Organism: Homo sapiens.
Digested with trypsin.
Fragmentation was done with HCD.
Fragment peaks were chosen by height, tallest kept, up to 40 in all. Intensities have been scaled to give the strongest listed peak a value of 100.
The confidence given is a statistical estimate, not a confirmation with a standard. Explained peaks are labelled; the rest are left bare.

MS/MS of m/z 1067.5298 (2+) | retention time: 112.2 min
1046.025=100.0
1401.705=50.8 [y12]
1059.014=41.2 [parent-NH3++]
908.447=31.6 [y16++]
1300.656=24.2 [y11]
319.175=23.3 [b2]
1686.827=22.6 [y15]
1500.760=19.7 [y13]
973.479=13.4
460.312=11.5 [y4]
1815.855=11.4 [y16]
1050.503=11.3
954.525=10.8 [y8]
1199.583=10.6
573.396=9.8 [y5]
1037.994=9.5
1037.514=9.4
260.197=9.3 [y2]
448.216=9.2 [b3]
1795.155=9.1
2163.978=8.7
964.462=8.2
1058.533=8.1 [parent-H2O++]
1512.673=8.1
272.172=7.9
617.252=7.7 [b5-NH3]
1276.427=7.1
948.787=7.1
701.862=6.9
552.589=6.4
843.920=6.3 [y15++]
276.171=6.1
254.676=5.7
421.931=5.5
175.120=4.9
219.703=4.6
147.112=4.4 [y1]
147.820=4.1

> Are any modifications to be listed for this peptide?
Yes, it has carbamylation on the N-terminus.

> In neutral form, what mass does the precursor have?
With 1.00728 as the proton mass, (m/z − 1.00728) × 2 = 2133.045 Da.

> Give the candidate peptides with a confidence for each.
(carb)-FKEGEVTTMNHEDLSLLK - very strong

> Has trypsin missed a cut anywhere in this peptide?
Cleavage did not occur after K2; the total is 1.

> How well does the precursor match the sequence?
The calculated m/z is 1067.5279, so the error is +1.8 ppm.

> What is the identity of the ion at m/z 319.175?
m/z 319.175 corresponds to b2, i.e. the first 2 residues (FK), charge 1+.